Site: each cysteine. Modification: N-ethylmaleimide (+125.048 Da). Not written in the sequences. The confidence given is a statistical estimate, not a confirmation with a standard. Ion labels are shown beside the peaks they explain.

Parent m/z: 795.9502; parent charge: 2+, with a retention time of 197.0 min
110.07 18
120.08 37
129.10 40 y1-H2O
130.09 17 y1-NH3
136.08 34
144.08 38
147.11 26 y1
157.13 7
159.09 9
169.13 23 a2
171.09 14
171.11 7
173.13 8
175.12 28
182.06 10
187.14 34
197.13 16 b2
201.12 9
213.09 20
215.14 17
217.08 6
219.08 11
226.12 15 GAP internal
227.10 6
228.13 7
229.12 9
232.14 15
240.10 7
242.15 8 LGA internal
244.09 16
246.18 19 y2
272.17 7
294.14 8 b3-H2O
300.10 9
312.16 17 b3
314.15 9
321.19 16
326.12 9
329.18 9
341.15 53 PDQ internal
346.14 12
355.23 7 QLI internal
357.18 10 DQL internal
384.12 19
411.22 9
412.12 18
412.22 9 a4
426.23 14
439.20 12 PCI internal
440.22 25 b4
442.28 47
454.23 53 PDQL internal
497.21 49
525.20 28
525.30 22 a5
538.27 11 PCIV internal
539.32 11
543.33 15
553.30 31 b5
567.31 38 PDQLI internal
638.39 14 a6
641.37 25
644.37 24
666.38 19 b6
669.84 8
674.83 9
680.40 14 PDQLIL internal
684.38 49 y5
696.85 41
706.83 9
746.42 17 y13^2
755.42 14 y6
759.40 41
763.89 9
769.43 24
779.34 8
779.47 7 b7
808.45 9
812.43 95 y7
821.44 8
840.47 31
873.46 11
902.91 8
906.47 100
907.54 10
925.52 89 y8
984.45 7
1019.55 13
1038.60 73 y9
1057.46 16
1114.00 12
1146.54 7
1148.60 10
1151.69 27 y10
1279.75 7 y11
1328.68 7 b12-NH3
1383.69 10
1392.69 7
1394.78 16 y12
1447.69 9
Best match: VPDQLILGAPCIVK
Chance of being right: 0.99
Mods: only the fixed ones | Elemental formula: C73H123N17O20S | Calculated monoisotopic mass: 1589.8851 Da | Error: +0.5 ppm | Matched intensity: 45% | Bonds covered: 11 of 13 | Neutral mass: 1589.886 Da | Order not shown by the fragments: P10-I12

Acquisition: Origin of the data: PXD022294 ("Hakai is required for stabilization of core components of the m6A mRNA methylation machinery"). The material is from Drosophila melanogaster. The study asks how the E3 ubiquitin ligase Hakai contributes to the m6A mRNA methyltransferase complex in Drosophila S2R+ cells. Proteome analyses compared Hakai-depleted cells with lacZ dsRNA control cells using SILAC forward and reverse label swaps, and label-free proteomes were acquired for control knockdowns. The sample: strain: S2R+; material: cells; genotype: control knockdown (lacZ dsRNA). The enzyme used for digestion was trypsin. These are HCD spectra acquired on Q Exactive Plus.